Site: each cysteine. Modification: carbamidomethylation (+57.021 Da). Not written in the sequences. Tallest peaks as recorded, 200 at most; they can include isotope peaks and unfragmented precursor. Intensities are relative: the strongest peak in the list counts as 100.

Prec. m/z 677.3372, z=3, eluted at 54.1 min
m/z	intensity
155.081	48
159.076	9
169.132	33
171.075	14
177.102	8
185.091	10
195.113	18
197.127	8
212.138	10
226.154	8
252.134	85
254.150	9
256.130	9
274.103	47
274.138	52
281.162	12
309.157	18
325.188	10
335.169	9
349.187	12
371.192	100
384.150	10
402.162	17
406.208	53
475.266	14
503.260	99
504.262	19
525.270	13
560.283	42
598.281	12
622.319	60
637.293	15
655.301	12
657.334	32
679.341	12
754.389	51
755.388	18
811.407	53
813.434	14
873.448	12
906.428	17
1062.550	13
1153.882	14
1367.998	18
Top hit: TGDAGPVGPPGPPGPPGPPGPPSA
Confidence in the match: 0.99
Alternatives: none in contention
Modified residues: none
Formula: C91H136N24O29
Measured neutral mass: 2028.990 Da
Specificity: one end was not made by the enzyme
Order not fixed by the main ion series: T1-G2, A4-G5, P6-V7, P9-G11, P12-G14, P19-G20, P22-A24
Interpreted peaks:
* 274.14 = y3
* 371.19 = y4
* 525.27 = y6
* 622.32 = y7
* 679.34 = y8
* 873.45 = y10
* 159.08 = b2
* 274.10 = b3
* 402.16 = b5
* 598.28 = b7
* 655.30 = b8
* 906.43 = b11
* 256.13 = y3-H2O
* 384.15 = b5-H2O
* 637.29 = b8-H2O
* 252.13 = int(GPP)
* 254.15 = int(GPV)
* 309.16 = int(GPPG)
* 325.19 = int(AGPV)
* 349.19 = int(PPGP)
* 406.21 = int(PGPPG)
* 503.26 = int(PPGPPG)
* 504.26 = int(PPGPPG) iso1

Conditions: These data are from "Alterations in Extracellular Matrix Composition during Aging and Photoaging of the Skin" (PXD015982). Experimental condition: organism: Homo sapiens; material: skin, hip; extract: insoluble ECM fraction (CNBr digest). The digesting enzyme was trypsin. The instrument in this experiment was LTQ Orbitrap Velos.